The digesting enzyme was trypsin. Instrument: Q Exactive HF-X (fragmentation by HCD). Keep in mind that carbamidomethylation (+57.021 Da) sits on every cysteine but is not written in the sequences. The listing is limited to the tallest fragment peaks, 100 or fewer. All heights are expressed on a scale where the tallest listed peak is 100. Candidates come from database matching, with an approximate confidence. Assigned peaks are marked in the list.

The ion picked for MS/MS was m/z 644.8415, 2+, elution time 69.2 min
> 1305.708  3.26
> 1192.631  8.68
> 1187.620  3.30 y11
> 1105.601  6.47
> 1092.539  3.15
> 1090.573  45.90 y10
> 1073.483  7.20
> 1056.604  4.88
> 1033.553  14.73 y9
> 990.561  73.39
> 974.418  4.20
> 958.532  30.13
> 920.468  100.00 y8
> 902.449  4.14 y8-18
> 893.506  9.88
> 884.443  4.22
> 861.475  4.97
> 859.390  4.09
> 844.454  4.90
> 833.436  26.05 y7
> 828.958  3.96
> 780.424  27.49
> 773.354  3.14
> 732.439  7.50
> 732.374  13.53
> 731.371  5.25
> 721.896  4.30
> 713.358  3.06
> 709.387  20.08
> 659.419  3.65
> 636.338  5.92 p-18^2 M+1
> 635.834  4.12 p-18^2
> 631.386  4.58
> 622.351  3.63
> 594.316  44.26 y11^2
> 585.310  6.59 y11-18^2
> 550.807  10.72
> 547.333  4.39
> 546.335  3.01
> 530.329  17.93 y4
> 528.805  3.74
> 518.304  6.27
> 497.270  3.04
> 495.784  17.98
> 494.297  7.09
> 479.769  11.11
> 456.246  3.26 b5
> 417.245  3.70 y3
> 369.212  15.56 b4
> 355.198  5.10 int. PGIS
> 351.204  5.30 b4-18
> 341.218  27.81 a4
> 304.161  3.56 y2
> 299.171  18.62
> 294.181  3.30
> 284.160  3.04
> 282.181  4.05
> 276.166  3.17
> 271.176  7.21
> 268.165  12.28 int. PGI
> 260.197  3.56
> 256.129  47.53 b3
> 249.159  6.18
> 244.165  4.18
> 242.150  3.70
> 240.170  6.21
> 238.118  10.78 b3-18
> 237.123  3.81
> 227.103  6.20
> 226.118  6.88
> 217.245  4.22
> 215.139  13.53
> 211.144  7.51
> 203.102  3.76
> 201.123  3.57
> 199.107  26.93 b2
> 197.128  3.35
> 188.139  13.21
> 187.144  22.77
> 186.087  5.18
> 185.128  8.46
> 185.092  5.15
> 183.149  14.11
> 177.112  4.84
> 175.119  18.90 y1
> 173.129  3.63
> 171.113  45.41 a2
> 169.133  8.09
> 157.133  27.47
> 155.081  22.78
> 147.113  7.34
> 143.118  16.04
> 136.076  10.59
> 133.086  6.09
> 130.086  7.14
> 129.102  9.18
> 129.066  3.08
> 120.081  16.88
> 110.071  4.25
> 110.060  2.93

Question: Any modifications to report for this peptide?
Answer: No, none.

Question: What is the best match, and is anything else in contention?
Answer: TPGISTSDLLER
Confidence in the match: high, 99%
Likely also present: LGQPLASQSFIK/2 at m/z 644.87, with y1 147.11, y2 260.20, b3 299.17, y4 494.30, y5 622.35, y6 709.39, y7 780.42, y8 893.51, y9 990.56